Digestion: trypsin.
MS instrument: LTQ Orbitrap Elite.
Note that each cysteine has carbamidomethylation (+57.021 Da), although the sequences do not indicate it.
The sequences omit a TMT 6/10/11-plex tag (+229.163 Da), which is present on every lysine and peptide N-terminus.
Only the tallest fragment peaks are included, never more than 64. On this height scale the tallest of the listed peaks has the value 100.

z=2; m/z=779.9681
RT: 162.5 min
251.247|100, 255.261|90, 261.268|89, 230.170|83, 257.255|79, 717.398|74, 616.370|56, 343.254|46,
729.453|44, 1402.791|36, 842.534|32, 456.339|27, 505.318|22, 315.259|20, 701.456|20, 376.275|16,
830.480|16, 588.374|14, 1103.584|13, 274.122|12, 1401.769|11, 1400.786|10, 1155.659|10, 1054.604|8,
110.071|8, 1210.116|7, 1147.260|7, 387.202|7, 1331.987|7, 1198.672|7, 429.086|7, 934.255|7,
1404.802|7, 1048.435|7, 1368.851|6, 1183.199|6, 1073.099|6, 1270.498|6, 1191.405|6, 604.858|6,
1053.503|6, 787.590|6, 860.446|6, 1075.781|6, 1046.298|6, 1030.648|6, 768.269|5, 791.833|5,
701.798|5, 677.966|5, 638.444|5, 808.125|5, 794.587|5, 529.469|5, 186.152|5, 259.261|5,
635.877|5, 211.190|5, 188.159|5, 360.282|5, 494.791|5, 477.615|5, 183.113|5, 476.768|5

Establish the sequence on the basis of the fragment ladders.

A precursor at m/z 779.9681 with charge 2+ means a neutral mass of 1557.922 Da.

Take water plus a proton (19.018) as the start and read the y series from the C-terminus:
y1 376.275: +357.257 = K(+229.16)
y2 505.318: +129.043 = E
y4 717.398: +212.080 = tentatively D + P, order unknown
y5 830.480: +113.082 = L/I
Between the last y ion and the whole peptide (MH+): 728.45 = an unassigned stretch

b series, N-terminal end first, starting from the mass of a proton (1.007):
b1 343.254: +342.247 = L/I with the terminal +229.16
b2 456.339: +113.085 = L/I
b3 616.370: +160.031 = C(+57.02)
b4 729.453: +113.083 = L/I
b5 842.534: +113.081 = L/I

Result: LLCLL<212.080>EK, incomplete where a mass is shown. Read L as L or I.

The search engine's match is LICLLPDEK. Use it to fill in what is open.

212.080 Da is PD, whose residues add up to 212.080.
Calculated mass 1557.921 Da; observed 1557.922 Da.

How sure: confident
Fragment annotation: 230.170 cleaved tag, 315.259 a1, 343.254 b1, 376.275 y1, 456.339 b2, 505.318 y2, 588.374 a3, 616.370 b3, 701.456 a4, 717.398 y4, 729.453 b4, 830.480 y5, 842.534 b5, 1198.672 y8-H2O